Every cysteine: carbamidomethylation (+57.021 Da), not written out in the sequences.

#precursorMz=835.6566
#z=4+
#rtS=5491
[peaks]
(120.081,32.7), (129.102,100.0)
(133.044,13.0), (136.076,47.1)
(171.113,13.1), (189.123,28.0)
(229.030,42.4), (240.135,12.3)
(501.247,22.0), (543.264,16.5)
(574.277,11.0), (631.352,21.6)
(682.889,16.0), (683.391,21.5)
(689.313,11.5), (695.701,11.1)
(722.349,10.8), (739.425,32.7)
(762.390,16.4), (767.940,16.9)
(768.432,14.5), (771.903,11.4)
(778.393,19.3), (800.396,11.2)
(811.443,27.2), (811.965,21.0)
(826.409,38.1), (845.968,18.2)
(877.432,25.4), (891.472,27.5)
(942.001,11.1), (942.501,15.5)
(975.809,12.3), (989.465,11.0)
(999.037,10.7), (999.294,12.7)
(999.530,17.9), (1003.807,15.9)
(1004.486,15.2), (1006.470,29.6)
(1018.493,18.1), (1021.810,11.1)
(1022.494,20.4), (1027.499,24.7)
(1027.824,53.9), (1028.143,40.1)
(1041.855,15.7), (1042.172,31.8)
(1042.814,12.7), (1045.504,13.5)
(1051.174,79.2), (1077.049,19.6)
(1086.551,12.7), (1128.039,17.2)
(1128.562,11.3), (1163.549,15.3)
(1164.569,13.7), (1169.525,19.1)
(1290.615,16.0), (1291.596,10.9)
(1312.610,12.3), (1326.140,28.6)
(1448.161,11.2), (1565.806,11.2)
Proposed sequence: KEGWPLDIRVGLIGSCTNSSYEDMGRSAAVA
Confidence: 0.99
Formula: C142H227N41O48S2
Error: -1.5 ppm
Intensity explained: 48%
Backbone bonds with an ion: 18 of 30
Order taken from the database: K1-E2, G3-W4, P5-D7, I8-L12, G25-S27, V30-A31
Assigned peaks:
- 133.044: immonium C(cam)
- 136.076: immonium Y
- 171.113: y2-H2O
- 189.123: y2
- 240.135: b2-H2O
- 501.247: b4
- 631.352: y7
- 682.889: b12^2
- 683.391: b12^2 iso1
- 739.425: b13^2
- 762.390: y8
- 767.940: b14^2
- 811.443: b15^2
- 826.409: b7
- 877.432: y9
- 891.472: b16^2
- 942.001: b17^2
- 942.501: b17^2 iso1
- 999.037: b18^2
- 999.530: b18^2 iso1
- 1003.807: b27^3
- 1006.470: y10
- 1027.499: b28^3
- 1028.143: y29^3
- 1051.174: b29^3
- 1077.049: b20-H2O^2
- 1169.525: y11

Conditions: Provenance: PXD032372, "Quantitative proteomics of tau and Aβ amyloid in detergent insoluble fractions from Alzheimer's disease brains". The sample material stems from Homo sapiens. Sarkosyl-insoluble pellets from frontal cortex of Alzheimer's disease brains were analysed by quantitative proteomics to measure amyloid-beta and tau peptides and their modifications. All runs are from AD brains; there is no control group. Proteolytic enzyme: Lys-N. Acquired on Orbitrap Eclipse with HCD.